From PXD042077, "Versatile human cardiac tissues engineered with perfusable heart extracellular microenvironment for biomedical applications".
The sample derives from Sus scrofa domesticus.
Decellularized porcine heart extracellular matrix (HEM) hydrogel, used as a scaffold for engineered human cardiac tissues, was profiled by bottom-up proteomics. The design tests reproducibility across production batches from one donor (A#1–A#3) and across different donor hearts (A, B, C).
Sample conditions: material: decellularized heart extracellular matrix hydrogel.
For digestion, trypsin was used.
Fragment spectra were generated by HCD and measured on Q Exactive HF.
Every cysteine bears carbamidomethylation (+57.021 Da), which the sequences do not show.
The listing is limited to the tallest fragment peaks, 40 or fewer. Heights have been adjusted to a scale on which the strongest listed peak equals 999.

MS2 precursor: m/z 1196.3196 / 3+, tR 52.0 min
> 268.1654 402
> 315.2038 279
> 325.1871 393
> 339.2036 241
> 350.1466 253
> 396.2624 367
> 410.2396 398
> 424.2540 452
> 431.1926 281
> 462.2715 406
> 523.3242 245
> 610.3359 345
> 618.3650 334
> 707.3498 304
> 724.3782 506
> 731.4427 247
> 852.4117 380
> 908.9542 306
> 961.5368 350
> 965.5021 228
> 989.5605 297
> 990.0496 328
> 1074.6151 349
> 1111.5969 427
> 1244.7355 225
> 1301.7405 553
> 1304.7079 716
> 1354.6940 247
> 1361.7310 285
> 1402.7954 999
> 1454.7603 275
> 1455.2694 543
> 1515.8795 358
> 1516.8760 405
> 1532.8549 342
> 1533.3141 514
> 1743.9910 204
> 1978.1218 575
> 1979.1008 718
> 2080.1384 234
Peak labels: int PGI (268.1654), y3 (315.2038), int PGIG (325.1871), int APGI (339.2036), int PHD (350.1466), b5 (410.2396), int PGIGV (424.2540), int PAFD (431.1926), y4 (462.2715), b6 (523.3242), int PGIGVW (610.3359), y6 (618.3650), y7 (731.4427), y9 (961.5368), y19++ (989.5605), y10 (1074.6151), y12 (1244.7355), y13 (1301.7405), y25++ (1304.7079), y26++ (1361.7310), y14 (1402.7954), y27++ (1454.7603), y27++ isotope (1455.2694), y15 (1515.8795), y15 isotope (1516.8760), y17 (1743.9910), y19 (1978.1218)
Suggested sequence: IAAPGIGVWNPAFDVTPHDLITGGIITELGVFAPK
Reliability: confident
Also possible: none
Molecular formula: C169H260N40O46; Monoisotopic mass: 3585.9235 Da; Matched intensity: 68%; Bonds covered: 17 of 34; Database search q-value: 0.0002